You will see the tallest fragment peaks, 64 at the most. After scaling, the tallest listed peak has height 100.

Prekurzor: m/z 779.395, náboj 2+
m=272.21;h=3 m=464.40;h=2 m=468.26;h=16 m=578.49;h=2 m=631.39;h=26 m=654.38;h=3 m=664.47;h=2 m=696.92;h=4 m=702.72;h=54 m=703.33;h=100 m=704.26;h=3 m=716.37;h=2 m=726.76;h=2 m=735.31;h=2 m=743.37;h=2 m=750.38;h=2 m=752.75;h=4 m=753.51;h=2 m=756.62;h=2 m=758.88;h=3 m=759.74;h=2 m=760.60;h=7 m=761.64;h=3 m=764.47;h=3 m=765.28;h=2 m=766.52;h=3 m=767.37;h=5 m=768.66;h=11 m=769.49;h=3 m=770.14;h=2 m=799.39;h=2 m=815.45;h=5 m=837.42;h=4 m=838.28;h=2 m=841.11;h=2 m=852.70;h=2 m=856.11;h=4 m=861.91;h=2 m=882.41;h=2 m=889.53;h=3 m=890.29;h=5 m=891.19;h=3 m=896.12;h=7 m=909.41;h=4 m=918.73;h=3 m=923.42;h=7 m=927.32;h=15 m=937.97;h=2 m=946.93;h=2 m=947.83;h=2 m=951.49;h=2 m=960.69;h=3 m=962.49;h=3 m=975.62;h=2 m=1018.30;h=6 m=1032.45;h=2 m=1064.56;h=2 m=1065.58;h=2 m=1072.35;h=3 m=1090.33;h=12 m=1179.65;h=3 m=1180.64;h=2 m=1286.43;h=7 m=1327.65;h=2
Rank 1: MVYDSFIAYPVPR
Probability correct: 0.99
Mods: none | Theoretical neutral mass: 1556.7697 Da | Matched intensity: 37% | Bonds covered: 6 of 12 | Observed mass: 1556.775 Da | Order not shown by the fragments: M1-S5, P10-V11, P12-R13
Fragment matches:
m=272.21;h=3 [y2] m=464.40;h=2 [?] m=468.26;h=16 [y4] m=578.49;h=2 [?] m=631.39;h=26 [y5] m=654.38;h=3 [?] m=664.47;h=2 [?] m=696.92;h=4 [?] m=702.72;h=54 [y6] m=703.33;h=100 [?] m=704.26;h=3 [?] m=716.37;h=2 [?] m=726.76;h=2 [?] m=735.31;h=2 [?] m=743.37;h=2 [b6] m=750.38;h=2 [?] m=752.75;h=4 [?] m=753.51;h=2 [?] m=756.62;h=2 [?] m=758.88;h=3 [?] m=759.74;h=2 [?] m=760.60;h=7 [?] m=761.64;h=3 [?] m=764.47;h=3 [?] m=765.28;h=2 [?] m=766.52;h=3 [?] m=767.37;h=5 [?] m=768.66;h=11 [?] m=769.49;h=3 [?] m=770.14;h=2 [?] m=799.39;h=2 [?] m=815.45;h=5 [y7] m=837.42;h=4 [?] m=838.28;h=2 [?] m=841.11;h=2 [?] m=852.70;h=2 [?] m=856.11;h=4 [?] m=861.91;h=2 [?] m=882.41;h=2 [?] m=889.53;h=3 [?] m=890.29;h=5 [?] m=891.19;h=3 [?] m=896.12;h=7 [?] m=909.41;h=4 [b8-H2O] m=918.73;h=3 [?] m=923.42;h=7 [?] m=927.32;h=15 [b8] m=937.97;h=2 [?] m=946.93;h=2 [?] m=947.83;h=2 [?] m=951.49;h=2 [?] m=960.69;h=3 [?] m=962.49;h=3 [y8] m=975.62;h=2 [?] m=1018.30;h=6 [?] m=1032.45;h=2 [?] m=1064.56;h=2 [?] m=1065.58;h=2 [?] m=1072.35;h=3 [b9-H2O] m=1090.33;h=12 [b9] m=1179.65;h=3 [?] m=1180.64;h=2 [?] m=1286.43;h=7 [b11] m=1327.65;h=2 [?]

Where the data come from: Digestion was done with trypsin. Instrument: LTQ Orbitrap; fragmentation: CID. Low-resolution MS/MS; allow 0.5 m/z on fragment masses.